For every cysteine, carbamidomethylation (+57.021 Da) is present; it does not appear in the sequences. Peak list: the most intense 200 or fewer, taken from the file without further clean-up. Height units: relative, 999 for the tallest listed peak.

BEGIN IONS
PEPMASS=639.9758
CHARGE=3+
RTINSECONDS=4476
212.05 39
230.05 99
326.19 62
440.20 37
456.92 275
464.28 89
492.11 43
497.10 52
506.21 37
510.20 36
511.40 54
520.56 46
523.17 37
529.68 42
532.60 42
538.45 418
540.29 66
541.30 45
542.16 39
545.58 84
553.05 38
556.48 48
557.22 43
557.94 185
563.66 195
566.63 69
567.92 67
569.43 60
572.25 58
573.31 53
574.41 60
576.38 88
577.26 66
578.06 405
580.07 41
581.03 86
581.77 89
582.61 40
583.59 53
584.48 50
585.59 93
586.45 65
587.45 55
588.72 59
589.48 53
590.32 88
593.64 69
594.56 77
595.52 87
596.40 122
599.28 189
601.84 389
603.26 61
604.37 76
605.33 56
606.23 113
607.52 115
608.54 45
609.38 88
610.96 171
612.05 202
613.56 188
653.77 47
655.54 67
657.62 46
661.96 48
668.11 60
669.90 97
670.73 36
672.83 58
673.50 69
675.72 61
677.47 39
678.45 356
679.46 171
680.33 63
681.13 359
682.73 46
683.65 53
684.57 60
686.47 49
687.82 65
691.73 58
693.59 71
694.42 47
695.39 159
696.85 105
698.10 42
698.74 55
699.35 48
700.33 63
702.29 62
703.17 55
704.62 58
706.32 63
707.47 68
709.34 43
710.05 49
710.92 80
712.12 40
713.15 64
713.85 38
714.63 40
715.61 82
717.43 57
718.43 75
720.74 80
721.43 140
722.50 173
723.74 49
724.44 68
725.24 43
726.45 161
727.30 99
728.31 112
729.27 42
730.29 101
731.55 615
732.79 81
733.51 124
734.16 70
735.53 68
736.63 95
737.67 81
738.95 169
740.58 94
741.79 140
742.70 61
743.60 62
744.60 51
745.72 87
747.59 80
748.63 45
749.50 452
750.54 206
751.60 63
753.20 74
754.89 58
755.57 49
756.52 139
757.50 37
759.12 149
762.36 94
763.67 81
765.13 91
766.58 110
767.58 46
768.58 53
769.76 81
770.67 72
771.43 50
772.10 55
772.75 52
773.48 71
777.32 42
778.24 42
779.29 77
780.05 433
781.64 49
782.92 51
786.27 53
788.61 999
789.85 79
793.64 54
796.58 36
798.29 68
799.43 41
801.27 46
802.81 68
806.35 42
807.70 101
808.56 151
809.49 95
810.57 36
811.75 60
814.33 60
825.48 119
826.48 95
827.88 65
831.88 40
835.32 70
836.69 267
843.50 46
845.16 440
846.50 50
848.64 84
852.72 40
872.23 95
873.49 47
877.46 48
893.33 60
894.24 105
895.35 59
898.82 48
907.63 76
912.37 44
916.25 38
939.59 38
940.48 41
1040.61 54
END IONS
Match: DNLNTDGIYPGRYTYR
Estimated confidence: confident
Mods: none; Elemental formula: C84H124N24O28; Calculated mass: 1916.9017 Da; Mass error: +2.0 ppm; Explained intensity: 21%; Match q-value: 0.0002; Protein: Homoaconitase, mitochondrial (lys2, Q9UT74); Observed mass: 1916.906 Da
Fragment matches: [(538.45, "y8 2+"), (681.13, "y11 2+"), (731.55, "y12 2+"), (788.61, "y13 2+"), (845.16, "y14 2+"), (456.92, "b4"), (557.94, "b5"), (872.23, "b15 2+"), (894.24, "y7-H2O"), (601.84, "y4 or y15 3+"), (895.35, "y7-H2O isotope")]

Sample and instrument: Source organism: Schizosaccharomyces pombe OY26. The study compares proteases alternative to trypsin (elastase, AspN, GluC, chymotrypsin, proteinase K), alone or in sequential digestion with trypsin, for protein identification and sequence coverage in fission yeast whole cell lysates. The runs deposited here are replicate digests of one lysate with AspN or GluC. Experimental condition: strain: oy26; material: whole cell lysate; extract: in-gel digest with AspN. The proteins were cleaved with Asp-N. The instrument was LTQ Orbitrap Elite, and the fragmentation method was CID. The fragment scans are low resolution (about ±0.5 m/z).